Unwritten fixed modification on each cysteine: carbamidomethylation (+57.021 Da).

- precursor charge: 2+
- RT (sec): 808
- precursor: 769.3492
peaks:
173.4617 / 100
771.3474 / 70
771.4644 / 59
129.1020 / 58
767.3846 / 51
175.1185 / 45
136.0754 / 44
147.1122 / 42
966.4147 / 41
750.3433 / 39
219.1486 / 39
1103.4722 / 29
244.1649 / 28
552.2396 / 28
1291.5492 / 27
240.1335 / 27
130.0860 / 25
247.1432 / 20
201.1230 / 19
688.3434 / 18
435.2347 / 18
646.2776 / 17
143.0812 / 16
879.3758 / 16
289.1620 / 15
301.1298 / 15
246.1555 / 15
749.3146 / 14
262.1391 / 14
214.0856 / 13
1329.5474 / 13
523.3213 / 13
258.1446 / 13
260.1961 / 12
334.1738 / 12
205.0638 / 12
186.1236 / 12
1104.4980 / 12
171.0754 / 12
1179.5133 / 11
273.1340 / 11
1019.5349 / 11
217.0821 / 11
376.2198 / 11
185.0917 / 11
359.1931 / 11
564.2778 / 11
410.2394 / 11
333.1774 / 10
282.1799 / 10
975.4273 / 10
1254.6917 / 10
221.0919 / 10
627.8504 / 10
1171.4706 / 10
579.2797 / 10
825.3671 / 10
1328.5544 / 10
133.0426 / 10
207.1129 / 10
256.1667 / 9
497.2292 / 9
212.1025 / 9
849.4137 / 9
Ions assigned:
mz,ion
175.1185,y1 +R
435.2347,y3 +PY
564.2778,y4 +E
750.3433,y6 +GE
879.3758,y7 +E
966.4147,y8 +S
1291.5492,y11 +STH
646.2776,y11++
247.1432,b2 +FV
334.1738,b3 +S
1103.4722,b10
552.2396,b10++
219.1486,a2
136.0754,Y immonium
Proposed sequence: FVSTHSEGEEPYR
Match probability: 99%
Lower-ranked matches: nothing close
PTMs: none | Precursor error: -0.4 ppm | Matched intensity: 29% | Measured neutral mass: 1536.684 Da | Order not shown by the fragments: F1-V2, T4-H5, G8-E9, P11-Y12

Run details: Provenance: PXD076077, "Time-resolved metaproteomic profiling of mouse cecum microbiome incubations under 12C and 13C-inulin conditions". Mouse cecal microbial communities were incubated anaerobically in diluted medium with inulin, either unlabeled or uniformly 13C-labeled, to trace substrate assimilation into proteins by proteomic stable isotope probing. Samples were taken over a 24-hour time course (0–24 h) with biological replicates and analysed by label-free metaproteomics. Digest: trypsin. The instrument in this experiment was Orbitrap Fusion; ions were fragmented by HCD.